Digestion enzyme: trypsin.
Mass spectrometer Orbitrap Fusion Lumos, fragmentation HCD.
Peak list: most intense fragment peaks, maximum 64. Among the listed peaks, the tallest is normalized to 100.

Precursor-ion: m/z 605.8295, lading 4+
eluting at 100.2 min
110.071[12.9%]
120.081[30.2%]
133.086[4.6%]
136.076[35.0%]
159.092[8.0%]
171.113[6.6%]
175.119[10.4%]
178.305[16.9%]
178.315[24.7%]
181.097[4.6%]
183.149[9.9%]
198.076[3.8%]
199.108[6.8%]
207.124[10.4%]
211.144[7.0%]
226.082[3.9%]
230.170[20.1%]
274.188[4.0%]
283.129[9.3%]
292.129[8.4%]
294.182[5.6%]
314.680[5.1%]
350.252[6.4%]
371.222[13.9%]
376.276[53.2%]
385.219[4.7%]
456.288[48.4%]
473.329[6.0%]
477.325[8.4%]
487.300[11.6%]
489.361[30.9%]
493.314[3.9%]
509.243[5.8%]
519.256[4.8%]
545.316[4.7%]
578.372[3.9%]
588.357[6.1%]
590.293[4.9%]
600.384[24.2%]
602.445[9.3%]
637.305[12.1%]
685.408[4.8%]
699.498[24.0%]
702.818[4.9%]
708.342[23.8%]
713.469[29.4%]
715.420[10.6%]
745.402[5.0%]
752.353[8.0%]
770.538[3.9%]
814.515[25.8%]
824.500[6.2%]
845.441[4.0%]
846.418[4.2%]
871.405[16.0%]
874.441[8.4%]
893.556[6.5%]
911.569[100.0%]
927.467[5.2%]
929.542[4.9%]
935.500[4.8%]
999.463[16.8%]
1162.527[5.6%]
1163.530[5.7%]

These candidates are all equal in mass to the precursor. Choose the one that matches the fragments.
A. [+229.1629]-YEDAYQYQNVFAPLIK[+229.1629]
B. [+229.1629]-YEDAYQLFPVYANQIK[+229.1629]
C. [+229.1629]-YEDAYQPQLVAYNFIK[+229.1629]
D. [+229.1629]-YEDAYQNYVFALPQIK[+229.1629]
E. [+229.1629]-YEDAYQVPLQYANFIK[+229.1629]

[+229.1629]-YEDAYQYQNVFAPLIK[+229.1629], choice A. Matched b and y ion counts: 11 for A, 6 for B, 6 for C, 6 for D and 6 for E.

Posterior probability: 99%
Explained peaks:
m/z 120.081: immonium F
m/z 136.076: immonium Y
m/z 230.170: intact tag
m/z 350.252: y(4)^2
m/z 376.276: y(1)
m/z 489.361: y(2)
m/z 602.445: y(3)
m/z 637.305: b(3)
m/z 699.498: y(4)
m/z 708.342: b(4)
m/z 770.538: y(5)
m/z 871.405: b(5)
m/z 999.463: b(6)
m/z 1162.527: b(7)
m/z 1163.530: b(7)+i